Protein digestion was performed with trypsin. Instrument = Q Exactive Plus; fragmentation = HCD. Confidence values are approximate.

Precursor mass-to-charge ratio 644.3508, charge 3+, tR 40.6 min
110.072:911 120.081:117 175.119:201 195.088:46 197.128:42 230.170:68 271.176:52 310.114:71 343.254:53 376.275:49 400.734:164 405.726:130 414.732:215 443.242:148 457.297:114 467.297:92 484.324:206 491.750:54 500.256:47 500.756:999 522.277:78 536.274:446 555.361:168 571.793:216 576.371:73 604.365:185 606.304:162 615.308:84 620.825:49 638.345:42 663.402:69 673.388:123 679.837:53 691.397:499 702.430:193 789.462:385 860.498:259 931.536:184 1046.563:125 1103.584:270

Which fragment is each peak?
175.119 [y1 +R], 484.324 [y4 +PVI], 555.361 [y5 +A], 702.430 [y6 +F], 789.462 [y7 +S], 860.498 [y8 +A], 931.536 [y9 +A], 1046.563 [y10 +D], 1103.584 [y11 +G], 620.825 [y12^2 +H], 343.254 [b1 +[+229.1629]-L], 457.297 [b2 +N], 604.365 [b3 +F], 691.397 [b4 +S], 414.732 [b5^2 +H], 443.242 [b6^2 +G], 500.756 [b7^2 +D], 536.274 [b8^2 +A], 571.793 [b9^2 +A], 615.308 [b10^2 +S], 271.176 [y2-NH3], 467.297 [y4-NH3], 673.388 [b4-H2O], 405.726 [b5-H2O^2], 491.750 [b7-H2O^2], 606.304 [b10-H2O^2], 679.837 [b11-H2O^2], 576.371 [a3], 663.402 [a4], 638.345 [p-H2O^3], 195.088 [int. HG], 197.128 [int. PV], 310.114 [int. HGD], 110.072 [immonium H], 120.081 [immonium F], 230.170 [cleaved tag]

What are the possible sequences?
[+229.1629]-LNFSHGDAASFAPVIR (near certain)